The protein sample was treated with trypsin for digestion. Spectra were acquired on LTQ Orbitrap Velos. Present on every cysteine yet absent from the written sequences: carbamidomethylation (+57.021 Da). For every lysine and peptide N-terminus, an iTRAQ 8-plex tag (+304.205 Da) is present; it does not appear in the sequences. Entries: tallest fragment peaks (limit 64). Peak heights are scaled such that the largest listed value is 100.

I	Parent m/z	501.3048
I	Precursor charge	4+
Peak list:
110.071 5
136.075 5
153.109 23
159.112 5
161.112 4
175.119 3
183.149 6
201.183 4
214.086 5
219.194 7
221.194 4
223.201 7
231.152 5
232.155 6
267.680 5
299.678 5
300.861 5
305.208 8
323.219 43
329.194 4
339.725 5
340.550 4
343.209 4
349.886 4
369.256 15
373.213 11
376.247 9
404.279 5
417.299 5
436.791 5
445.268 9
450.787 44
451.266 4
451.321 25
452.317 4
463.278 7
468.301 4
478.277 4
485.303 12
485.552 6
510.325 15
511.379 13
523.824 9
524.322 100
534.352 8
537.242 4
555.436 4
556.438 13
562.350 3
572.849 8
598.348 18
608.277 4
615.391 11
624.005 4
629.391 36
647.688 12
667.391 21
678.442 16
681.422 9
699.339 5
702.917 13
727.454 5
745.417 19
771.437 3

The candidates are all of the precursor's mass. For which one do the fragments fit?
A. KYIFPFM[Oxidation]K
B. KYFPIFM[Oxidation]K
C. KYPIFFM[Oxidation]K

Which one? B, KYFPIFM[Oxidation]K.

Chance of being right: 99%
Explained peaks:
451.32,y(1) +K
598.35,y(2) +M[Oxidation]
299.68,y(2) 2+
745.42,y(3) +F
373.21,y(3) 2+
478.28,y(5) 2+ +PI
369.26,b(1) 2+ +K
450.79,b(2) 2+ +Y
524.32,b(3) 2+ +F
572.85,b(4) 2+ +P
629.39,b(5) 2+ +I
702.92,b(6) 2+ +F
534.35,y(2)-CH4SO
267.68,y(2)-CH4SO 2+
681.42,y(3)-CH4SO
485.30,precursor-CH4SO 4+
136.08,Imm-Y
305.21,intact tag
485.55,precursor-CH4SO 4+ iso1